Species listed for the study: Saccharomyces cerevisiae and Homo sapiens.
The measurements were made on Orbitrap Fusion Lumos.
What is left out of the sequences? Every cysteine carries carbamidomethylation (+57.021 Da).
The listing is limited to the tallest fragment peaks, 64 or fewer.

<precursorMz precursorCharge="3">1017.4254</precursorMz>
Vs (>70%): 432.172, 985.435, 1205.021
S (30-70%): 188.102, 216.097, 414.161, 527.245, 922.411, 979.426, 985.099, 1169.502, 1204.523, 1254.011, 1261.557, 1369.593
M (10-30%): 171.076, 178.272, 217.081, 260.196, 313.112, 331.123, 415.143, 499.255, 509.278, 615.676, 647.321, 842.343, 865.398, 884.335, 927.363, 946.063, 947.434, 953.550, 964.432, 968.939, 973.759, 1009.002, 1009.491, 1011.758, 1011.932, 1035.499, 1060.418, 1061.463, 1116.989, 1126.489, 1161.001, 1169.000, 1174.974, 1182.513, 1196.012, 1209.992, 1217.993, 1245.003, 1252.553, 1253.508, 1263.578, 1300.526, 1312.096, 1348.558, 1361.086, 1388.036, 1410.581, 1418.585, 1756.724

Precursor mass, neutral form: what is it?
M = (m/z − 1.00728) × 3 = 3049.254 Da.

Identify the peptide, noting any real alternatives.
NTDTIASEVHEGDNHS(+79.97)NNLGSMEEEIK, secure, 98%

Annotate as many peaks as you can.
a2 at 188.102 | b2 at 216.097 | y2 at 260.196 | b3-H2O at 313.112 | b3 at 331.123 | b4-H2O at 414.161 | b4-NH3 at 415.143 | b4 at 432.172 | b5-H2O at 527.245 | y5 at 647.321 | y7 at 865.398 | y8 at 922.411 | y16++ at 927.363 | parent-NH3+++ at 1011.758 | y9 at 1035.499 | y18++ at 1060.418 | y21-H3PO4++ at 1169.000 | y22-H3PO4++ at 1204.523 | y21++ at 1217.993 | y22-NH3++ at 1245.003 | y22++ at 1253.508 | y11 at 1263.578 | b13 at 1369.593

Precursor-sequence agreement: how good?
Taking 1017.4275 as the calculated m/z, the error equals -2.1 ppm.

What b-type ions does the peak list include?
b2, b3, b4 and b13.

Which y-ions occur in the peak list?
y2, y5, y7, y8, y9, y11, y16, y18, y21 and y22.